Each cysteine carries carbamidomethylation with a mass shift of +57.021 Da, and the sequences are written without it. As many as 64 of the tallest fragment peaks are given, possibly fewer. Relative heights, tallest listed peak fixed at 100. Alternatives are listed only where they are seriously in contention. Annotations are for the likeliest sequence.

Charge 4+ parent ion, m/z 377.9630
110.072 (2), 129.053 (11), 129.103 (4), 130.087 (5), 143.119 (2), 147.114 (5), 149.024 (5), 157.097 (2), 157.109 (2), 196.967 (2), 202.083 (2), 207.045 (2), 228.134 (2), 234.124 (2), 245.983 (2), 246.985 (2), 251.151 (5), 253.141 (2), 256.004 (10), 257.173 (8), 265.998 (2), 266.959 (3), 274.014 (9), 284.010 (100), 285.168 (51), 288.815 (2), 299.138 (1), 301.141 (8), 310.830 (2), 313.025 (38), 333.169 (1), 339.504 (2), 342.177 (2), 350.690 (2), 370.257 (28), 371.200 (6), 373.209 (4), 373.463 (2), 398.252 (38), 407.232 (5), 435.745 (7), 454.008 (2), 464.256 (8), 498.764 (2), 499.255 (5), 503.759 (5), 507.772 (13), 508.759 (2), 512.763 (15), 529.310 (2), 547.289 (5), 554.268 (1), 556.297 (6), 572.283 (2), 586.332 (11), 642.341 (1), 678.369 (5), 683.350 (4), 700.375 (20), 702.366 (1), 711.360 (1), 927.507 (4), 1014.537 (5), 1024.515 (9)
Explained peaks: 129.103 [y1-H2O], 130.087 [y1-NH3], 147.114 [y1], 202.083 [internal-SGG], 228.134 [internal-LN], 257.173 [a2], 285.168 [b2], 299.138 [internal-PSGG], 342.177 [y6-NH3 2+], 350.690 [y6 2+], 370.257 [a3], 371.200 [y11 3+], 373.209 [y3], 373.463 [p-H2O 4+], 398.252 [b3], 407.232 [y7 2+], 435.745 [y8 2+], 464.256 [y9 2+], 498.764 [y10-H2O 2+], 499.255 [y10-NH3 2+], 507.772 [y10 2+], 529.310 [y4], 547.289 [y11-H2O 2+], 556.297 [y11 2+], 586.332 [y5], 678.369 [b7-H2O], 683.350 [y6-NH3], 700.375 [y6], 927.507 [y9], 1014.537 [y10]
Proposed peptide: RQLPSGGLNGRPEK
ID confidence: secure
Alternative assignments: none in contention
Molecular formula: C63H109N23O20; Precursor error: +0.6 ppm; Protein match: Geranylgeranyl transferase type-2 subunit beta (RABGGTB, P53611); Organism: Homo sapiens; Order taken from the database: R1-Q2, P12-E13

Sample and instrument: The sample analysed here came from Homo sapiens. How were the ions fragmented? By HCD.